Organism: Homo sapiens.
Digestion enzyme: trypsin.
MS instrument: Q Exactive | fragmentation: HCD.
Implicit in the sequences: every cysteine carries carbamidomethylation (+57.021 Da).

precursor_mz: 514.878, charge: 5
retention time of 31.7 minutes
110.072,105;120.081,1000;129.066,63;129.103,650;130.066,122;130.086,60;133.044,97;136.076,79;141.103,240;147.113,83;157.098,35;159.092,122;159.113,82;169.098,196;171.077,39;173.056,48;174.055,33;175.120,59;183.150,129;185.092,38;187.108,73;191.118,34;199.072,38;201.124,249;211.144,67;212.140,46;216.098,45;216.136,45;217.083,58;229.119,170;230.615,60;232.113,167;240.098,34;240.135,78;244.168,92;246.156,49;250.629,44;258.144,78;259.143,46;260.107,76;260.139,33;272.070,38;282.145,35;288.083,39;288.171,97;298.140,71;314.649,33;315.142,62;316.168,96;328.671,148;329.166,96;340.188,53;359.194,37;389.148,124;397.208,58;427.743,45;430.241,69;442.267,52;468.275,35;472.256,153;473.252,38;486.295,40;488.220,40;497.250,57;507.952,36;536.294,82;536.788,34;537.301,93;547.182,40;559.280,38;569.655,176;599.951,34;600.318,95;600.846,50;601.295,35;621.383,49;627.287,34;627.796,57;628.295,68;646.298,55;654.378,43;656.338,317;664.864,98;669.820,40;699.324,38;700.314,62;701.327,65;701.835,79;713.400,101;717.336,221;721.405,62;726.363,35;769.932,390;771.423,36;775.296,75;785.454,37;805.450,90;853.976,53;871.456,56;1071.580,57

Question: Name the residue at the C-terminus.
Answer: Arginine, R.

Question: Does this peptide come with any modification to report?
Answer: The answer is no.

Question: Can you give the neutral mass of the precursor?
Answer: 2569.354 Da, where the mass equals 5 times (m/z − 1.00728).

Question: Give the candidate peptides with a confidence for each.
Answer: CKVNSGAFPAPIEKSISKPEGTPR
Confidence: 98%
Alternatives: none in contention

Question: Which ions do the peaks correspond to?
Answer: 120.081 is imm F; 133.044 is a1; 175.120 is y1; 216.098 is internal SGA; 314.649 is b6-H2O++; 315.142 is b6-NH3++; 316.168 is internal AFP; 328.671 is y6++; 340.188 is internal PIE; 430.241 is y4; 536.294 is y10++; 537.301 is y15+++; 559.280 is y5; 569.655 is y16+++; 646.298 is b6; 656.338 is y6; 664.864 is y12++; 699.324 is b7-H2O; 700.314 is b7-NH3; 717.336 is b7; 721.405 is y13++; 769.932 is y14++; 805.450 is y15++; 853.976 is y16++; 871.456 is y8; 1071.580 is y10

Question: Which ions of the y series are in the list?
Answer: y1, y4, y5, y6, y8, y10, y12, y13, y14, y15 and y16.

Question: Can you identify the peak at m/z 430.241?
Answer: The signal at m/z 430.241 corresponds to y4, namely the last 4 residues (GTPR), charge 1+.

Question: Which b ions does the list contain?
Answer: b6 and b7.

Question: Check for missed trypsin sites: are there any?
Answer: The count is 2, after K2 and K14.